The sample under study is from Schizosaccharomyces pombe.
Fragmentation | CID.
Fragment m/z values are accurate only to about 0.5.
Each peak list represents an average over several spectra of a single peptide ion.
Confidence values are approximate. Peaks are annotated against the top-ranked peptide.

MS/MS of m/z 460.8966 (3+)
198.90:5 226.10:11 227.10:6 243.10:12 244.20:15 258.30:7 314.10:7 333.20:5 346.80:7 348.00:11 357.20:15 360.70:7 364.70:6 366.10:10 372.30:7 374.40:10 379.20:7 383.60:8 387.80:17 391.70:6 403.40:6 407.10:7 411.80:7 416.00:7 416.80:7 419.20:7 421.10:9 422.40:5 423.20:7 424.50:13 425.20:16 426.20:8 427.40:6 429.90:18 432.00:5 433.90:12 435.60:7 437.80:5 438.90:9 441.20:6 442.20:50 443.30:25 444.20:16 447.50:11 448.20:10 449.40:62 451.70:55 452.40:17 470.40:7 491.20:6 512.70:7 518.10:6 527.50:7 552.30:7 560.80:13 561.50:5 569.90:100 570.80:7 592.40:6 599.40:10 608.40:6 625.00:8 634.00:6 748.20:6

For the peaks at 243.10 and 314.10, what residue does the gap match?
They sit 71.00 apart, and that matches alanine (A) (residue mass 71.04).

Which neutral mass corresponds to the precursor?
Take the m/z, subtract 1.00728, multiply what remains by 3, and you get 1379.668 Da.

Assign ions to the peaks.
244.20 y(2) +PK, 357.20 y(3) +I, 470.40 y(4) +I, 599.40 y(5) +E, 364.70 y(6)^2 +E, 569.90 y(10)^2, 243.10 b(2) +NQ, 314.10 b(3) +A, 391.70 b(7)^2, 512.70 b(9)^2 +EI, 452.40 y(4)-H2O

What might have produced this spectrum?
NQAHDSEEIIPK, secure, 99%

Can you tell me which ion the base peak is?
The peak at m/z 569.90 comes from y(10)^2, that is, the last 10 residues (AHDSEEIIPK), charge 2+.

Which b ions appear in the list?
b2, b3, b7 and b9.

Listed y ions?
y2, y3, y4, y5, y6 and y10.

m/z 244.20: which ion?
The annotation at m/z 244.20 is y(2), which stands for the last 2 residues (PK), charge 1+.